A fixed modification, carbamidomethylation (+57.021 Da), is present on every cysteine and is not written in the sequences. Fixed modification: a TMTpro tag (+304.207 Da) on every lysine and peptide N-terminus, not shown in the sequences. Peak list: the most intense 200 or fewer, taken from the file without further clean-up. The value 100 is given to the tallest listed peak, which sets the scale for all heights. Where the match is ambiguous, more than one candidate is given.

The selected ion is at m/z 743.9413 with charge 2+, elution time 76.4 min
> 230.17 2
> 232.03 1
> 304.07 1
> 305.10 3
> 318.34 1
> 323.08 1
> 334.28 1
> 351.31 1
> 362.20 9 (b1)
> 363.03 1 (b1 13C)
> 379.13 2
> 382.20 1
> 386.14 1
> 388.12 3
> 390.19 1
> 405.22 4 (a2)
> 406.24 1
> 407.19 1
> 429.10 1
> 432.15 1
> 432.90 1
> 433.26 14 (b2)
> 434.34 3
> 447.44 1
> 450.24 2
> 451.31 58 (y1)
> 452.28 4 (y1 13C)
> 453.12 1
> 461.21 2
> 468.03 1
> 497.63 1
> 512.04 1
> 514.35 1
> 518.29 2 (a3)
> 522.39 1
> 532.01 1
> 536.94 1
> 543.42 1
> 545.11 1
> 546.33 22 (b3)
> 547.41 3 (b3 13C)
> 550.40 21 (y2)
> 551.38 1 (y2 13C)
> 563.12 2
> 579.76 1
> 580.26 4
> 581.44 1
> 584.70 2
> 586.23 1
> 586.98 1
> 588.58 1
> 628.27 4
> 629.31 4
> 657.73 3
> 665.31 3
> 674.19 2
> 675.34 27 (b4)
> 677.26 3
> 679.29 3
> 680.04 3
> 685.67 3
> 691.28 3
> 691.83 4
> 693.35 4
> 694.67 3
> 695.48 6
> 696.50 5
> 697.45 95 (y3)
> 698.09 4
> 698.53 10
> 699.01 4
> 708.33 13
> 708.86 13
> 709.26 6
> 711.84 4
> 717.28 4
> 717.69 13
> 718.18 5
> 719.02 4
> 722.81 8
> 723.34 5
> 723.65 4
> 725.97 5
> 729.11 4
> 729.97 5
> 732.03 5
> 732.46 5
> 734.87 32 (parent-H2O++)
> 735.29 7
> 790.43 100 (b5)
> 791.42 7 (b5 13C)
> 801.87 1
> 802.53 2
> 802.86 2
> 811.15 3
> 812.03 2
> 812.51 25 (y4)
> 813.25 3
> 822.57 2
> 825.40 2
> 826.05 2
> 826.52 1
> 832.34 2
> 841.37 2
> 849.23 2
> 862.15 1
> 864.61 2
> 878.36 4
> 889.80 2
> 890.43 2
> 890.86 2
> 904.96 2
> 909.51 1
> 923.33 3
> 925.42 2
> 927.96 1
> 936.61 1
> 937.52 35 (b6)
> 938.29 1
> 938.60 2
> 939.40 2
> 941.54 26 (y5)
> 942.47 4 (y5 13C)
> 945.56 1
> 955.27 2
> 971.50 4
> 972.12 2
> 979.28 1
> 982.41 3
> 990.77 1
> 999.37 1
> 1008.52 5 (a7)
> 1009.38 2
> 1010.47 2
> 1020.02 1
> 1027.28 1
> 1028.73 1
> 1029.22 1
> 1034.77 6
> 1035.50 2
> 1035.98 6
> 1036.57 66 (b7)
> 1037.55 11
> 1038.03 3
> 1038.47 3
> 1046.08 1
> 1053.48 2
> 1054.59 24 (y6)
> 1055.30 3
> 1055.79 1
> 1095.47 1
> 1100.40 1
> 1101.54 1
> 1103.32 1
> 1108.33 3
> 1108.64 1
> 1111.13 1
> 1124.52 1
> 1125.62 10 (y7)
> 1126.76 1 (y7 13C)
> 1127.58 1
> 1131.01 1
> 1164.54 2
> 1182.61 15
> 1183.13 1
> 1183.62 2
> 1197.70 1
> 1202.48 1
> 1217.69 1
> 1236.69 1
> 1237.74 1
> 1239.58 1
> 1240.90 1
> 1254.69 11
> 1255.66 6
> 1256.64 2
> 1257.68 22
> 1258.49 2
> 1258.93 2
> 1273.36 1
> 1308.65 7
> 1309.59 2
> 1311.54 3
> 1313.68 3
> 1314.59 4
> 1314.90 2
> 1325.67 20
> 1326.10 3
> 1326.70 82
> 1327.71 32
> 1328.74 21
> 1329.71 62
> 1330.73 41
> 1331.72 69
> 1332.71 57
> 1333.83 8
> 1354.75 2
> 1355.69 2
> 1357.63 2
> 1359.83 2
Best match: GALEDFVK - 99%
Modifications: only the fixed ones
Calculated mass: 1485.8688 Da
Share of listed intensity explained: 41%
Backbone bonds with an ion: 7 of 7
From protein: Histone protein Lsr2 (KY5_4486, A0A291QDE4)
Protein's organism: Streptomyces formicae
Precursor neutral mass: 1485.868 Da

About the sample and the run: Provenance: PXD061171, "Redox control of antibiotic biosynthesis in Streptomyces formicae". The sample was prepared from Streptomyces formicae. Sample details: material: whole-cell biomass; medium: SFM agar; time: 5 days growth. Cleavage enzyme: trypsin. The instrument was Orbitrap Eclipse, and the fragmentation method was CID. The fragment scans are low resolution (about ±0.5 m/z).